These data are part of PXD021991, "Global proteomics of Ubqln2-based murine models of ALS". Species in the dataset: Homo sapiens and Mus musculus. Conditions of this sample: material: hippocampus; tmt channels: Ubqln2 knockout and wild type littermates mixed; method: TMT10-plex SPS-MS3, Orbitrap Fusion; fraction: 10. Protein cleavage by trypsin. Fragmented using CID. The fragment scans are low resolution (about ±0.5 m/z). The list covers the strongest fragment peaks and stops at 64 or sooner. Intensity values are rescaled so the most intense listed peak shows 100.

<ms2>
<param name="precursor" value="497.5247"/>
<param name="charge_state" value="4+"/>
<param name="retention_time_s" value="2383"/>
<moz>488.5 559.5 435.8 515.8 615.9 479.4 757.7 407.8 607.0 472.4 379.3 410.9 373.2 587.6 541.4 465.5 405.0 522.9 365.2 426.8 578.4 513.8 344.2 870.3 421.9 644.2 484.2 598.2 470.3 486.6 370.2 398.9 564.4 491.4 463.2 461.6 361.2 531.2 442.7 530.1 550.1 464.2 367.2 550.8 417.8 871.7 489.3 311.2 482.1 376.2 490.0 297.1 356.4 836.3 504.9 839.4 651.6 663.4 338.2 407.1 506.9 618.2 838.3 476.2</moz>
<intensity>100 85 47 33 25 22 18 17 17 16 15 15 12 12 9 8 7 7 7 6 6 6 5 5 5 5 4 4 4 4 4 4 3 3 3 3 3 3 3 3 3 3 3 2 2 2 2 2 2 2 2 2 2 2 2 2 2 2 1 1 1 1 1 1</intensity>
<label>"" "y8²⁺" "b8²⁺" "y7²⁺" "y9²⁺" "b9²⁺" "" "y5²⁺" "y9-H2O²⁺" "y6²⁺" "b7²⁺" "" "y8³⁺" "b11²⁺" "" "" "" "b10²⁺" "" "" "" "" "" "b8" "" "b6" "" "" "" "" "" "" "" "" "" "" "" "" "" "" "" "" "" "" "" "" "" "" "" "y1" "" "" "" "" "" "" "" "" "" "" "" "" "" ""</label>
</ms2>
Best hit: SSRPDTLLSSEQRPGK[+229.1629], 99%
Calculated monoisotopic mass: 1986.0697 Da
Matched intensity: 53%
Bond coverage: 7 of 15
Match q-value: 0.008
Protein match: Microtubule-associated protein 1A (Map1a, Q9QYR6)
Protein positions: 2378-2393
Measured neutral mass: 1986.070 Da